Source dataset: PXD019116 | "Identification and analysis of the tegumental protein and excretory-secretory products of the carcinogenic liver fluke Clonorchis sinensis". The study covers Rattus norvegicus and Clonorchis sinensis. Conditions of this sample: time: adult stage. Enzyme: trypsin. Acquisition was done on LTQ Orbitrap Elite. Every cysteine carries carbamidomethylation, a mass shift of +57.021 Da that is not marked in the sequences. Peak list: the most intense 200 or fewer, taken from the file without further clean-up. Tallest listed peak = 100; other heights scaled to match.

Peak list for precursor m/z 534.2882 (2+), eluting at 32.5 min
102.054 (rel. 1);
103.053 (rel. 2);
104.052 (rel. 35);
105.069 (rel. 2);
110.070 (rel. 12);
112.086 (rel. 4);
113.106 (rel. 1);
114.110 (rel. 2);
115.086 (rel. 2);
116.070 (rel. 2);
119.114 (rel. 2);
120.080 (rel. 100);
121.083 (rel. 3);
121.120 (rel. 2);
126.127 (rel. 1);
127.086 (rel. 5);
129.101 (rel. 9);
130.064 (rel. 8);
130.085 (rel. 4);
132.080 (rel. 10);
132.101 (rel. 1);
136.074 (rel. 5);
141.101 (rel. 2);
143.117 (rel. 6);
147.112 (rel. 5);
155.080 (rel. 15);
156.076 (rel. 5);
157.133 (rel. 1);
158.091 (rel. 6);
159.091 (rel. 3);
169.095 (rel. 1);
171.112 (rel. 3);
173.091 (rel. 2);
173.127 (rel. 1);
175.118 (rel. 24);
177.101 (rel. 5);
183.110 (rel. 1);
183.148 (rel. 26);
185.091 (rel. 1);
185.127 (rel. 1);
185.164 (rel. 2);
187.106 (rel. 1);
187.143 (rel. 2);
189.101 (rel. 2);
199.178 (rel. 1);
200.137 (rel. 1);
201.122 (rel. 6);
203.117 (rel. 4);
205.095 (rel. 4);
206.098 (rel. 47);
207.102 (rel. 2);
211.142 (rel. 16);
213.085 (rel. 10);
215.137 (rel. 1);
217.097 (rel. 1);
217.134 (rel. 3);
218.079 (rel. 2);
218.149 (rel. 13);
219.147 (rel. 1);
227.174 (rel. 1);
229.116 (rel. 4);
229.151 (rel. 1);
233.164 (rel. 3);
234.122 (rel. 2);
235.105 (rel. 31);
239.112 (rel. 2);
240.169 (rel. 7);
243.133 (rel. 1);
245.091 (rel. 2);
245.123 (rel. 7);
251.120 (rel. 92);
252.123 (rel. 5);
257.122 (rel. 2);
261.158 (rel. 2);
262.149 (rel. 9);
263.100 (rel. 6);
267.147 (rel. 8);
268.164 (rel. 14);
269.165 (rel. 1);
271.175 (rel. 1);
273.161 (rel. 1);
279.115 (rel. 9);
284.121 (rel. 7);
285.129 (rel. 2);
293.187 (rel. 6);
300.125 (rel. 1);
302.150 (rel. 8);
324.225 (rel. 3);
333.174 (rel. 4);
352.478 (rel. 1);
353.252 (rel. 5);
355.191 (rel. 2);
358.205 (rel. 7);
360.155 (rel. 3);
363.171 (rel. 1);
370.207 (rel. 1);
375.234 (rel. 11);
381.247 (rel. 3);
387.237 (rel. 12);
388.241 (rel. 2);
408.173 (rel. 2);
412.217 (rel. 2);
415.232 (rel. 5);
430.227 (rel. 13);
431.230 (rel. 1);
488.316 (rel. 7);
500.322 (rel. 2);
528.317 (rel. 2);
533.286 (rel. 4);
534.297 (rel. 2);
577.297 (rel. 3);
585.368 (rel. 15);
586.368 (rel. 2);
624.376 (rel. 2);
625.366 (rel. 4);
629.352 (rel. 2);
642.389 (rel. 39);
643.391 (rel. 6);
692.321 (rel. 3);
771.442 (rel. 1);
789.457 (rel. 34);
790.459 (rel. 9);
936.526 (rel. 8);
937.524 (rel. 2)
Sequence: MFFGPIISR
How sure: firm, 99%
PTMs: none; Monoisotopic mass: 1066.5634 Da; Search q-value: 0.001
Annotated peaks:
m/z 104.052: immonium M
m/z 112.086: immonium R-NH3
m/z 120.080: immonium F
m/z 121.083: immonium F+i
m/z 127.086: int(GP-CO)
m/z 155.080: int(GP)
m/z 158.091: y(1)-NH3
m/z 173.127: int(IS-CO)
m/z 175.118: y(1)
m/z 177.101: int(FG-CO)
m/z 183.110: int(IS-H2O)
m/z 183.148: int(PI-CO)
m/z 199.178: int(II-CO)
m/z 201.122: int(IS)
m/z 205.095: int(FG)
m/z 211.142: int(PI)
m/z 227.174: int(II)
m/z 245.123: y(2)-NH3
m/z 251.120: a(2)
m/z 252.123: a(2)+i
m/z 262.149: y(2)
m/z 268.164: int(GPI)
m/z 269.165: int(GPI)+i
m/z 279.115: b(2)
m/z 293.187: y(5)²⁺
m/z 302.150: int(FGP)
m/z 324.225: int(PII)
m/z 358.205: y(3)-NH3
m/z 375.234: y(3)
m/z 381.247: int(GPII)
m/z 408.173: b(3)-H2O
m/z 415.232: int(FGPI)
m/z 488.316: y(4)
m/z 585.368: y(5)
m/z 586.368: y(5)+i
m/z 624.376: y(6)-H2O
m/z 625.366: y(6)-NH3
m/z 642.389: y(6)
m/z 643.391: y(6)+i
m/z 771.442: y(7)-H2O
m/z 789.457: y(7)
m/z 790.459: y(7)+i
m/z 936.526: y(8)
m/z 937.524: y(8)+i